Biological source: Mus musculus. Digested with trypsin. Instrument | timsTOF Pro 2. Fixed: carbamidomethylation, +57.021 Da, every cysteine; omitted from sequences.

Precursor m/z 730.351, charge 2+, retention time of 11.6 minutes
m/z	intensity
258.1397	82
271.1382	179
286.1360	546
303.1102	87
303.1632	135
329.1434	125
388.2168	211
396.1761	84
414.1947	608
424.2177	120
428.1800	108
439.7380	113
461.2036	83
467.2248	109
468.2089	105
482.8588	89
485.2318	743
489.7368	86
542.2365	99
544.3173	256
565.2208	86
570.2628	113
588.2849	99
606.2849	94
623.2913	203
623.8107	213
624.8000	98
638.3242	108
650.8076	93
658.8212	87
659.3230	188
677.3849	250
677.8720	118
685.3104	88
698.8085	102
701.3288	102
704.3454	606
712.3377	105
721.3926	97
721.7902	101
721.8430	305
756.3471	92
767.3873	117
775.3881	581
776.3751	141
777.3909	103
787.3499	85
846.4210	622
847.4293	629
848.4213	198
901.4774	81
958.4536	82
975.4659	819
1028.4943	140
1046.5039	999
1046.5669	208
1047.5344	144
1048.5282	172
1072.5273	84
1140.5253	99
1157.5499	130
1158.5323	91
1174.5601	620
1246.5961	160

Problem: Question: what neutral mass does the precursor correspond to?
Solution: 1458.687 Da = 2 × (m/z − 1.00728).

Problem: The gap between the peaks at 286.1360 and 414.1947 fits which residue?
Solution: Gap 128.0587: glutamine (Q), residue mass 128.0586.

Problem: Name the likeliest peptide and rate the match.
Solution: [+42.0106]-TAAQAEAACRPSGK
Match probability: 0.99

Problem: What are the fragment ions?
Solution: 1046.50 is y10; 975.47 is y9; 485.23 is b5; 847.43 is y8 isotope; 846.42 is y8; 1174.56 is y11; 414.19 is b4; 704.35 is y6; 775.39 is y7; 286.14 is b3; 721.84 is precursor-NH3++; 544.32 is y5; 388.22 is y4; 623.29 is y12++; 271.14 is int. AAQ; 1028.49 is y10-H2O; 329.14 is int. QAE; 467.22 is b5-H2O; 468.21 is b5-NH3; 756.35 is b8; 685.31 is b7; 303.11 is int. AAC; 658.82 is y13++; 258.14 is a3

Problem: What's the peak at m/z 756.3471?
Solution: m/z 756.3471 corresponds to b8, i.e. the first 8 residues (TAAQAEAA), charge 1+.

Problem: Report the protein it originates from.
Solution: Interleukin-1 (Il1rn, Q3TBV5), residues 2 to 15.

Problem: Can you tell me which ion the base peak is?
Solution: What appears at m/z 1046.5039 is y10, namely the last 10 residues (AEAACRPSGK), charge 1+.